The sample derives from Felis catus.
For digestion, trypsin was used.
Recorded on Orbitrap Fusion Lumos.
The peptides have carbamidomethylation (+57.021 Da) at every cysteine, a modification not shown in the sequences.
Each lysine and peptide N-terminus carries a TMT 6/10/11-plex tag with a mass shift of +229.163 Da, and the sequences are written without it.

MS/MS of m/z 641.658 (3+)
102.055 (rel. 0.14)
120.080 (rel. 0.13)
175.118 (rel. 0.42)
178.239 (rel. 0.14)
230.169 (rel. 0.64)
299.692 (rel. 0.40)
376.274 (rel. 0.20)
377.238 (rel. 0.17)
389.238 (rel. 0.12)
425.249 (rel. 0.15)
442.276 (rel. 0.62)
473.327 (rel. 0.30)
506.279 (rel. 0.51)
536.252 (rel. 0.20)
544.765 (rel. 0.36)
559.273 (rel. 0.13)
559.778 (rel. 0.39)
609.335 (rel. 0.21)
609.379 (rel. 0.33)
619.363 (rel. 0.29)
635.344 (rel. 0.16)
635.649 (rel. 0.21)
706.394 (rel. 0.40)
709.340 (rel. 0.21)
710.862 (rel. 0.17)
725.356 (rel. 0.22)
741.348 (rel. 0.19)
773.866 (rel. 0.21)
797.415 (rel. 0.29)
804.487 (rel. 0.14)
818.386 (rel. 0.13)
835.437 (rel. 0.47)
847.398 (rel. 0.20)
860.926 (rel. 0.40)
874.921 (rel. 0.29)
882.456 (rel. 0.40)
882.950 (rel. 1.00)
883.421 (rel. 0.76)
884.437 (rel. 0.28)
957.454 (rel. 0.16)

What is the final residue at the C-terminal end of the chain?
Arginine (R)

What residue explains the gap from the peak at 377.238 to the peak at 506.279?
The spacing comes out at 129.041. That corresponds to glutamate (E), residue mass 129.043.

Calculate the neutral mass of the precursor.
1921.952 Da; that is (m/z − 1.00728) times 3.

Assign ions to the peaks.
230.169,cleaved tag
442.276,y4
506.279,b2
835.437,b5
175.118,y1
299.692,y5++
706.394,b4
544.765,y9++
619.363,b3
874.921,b13++
635.649,parent-H2O+++
773.866,y13++
709.340,y12++
536.252,y9-NH3++
741.348,b10++
377.238,b1
957.454,y8-NH3
425.249,y4-NH3
102.055,immonium E
120.080,immonium F
818.386,b12++

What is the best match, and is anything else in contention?
FELSENCSERPGLR
Confidence: almost certain, 99%
Runners-up: none in contention

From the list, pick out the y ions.
y1, y4, y5, y9, y12 and y13.

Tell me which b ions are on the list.
b1, b2, b3, b4, b5, b10, b12 and b13.